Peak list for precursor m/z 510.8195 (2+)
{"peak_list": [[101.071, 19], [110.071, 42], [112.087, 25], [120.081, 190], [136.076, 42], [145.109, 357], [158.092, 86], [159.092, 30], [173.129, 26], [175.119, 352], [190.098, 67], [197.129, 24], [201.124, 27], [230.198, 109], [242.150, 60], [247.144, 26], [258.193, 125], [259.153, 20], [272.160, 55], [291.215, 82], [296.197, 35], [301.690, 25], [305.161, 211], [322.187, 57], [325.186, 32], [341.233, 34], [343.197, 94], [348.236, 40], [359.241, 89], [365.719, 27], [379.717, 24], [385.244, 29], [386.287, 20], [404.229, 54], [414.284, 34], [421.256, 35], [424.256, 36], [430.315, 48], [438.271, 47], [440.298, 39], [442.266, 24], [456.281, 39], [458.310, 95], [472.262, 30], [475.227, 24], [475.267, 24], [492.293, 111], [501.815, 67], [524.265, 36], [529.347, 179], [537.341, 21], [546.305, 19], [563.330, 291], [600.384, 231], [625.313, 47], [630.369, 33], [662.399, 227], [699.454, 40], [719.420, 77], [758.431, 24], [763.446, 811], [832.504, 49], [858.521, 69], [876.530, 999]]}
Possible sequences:
#1 [iTRAQ4plex]-LTVAAVFR (prob. 99%)
Mods: an iTRAQ 4-plex tag on the N-terminus | Molecular formula: C45[13C]3H81N12[15N]O11 | Precursor error: -0.5 ppm | Intensity explained: 66% | Backbone bonds with an ion: 7 of 7 | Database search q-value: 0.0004 | Observed mass: 1019.624 Da
Peak identities:
763.45 → y7
145.11 → whole tag
175.12 → y1
563.33 → y5
600.38 → b5
662.40 → y6
305.16 → y2-NH3
120.08 → Imm-F
529.35 → b4
258.19 → b1
492.29 → y4
230.20 → a1
458.31 → b3
343.20 → TVAA internal
359.24 → b2
158.09 → y1-NH3
501.82 → parent-H2O^2+
242.15 → VAA internal
322.19 → y2
272.16 → TVA internal
404.23 → y3-NH3
430.32 → a3
699.45 → b6
440.30 → b3-H2O
421.26 → y3
341.23 → b2-H2O
201.12 → TV internal
247.14 → VF internal
173.13 → TV-CO internal
112.09 → Imm-R-NH3
475.27 → y4-NH3
546.31 → y5-NH3

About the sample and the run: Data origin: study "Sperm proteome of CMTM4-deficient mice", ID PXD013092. The sample comes from Mus musculus. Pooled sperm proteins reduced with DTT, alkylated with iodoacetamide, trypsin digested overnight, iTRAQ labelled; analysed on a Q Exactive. The sample: material: sperm; itraq mix: Cmtm4 knockout and wild type. For digestion, trypsin was used. The data come from Q Exactive.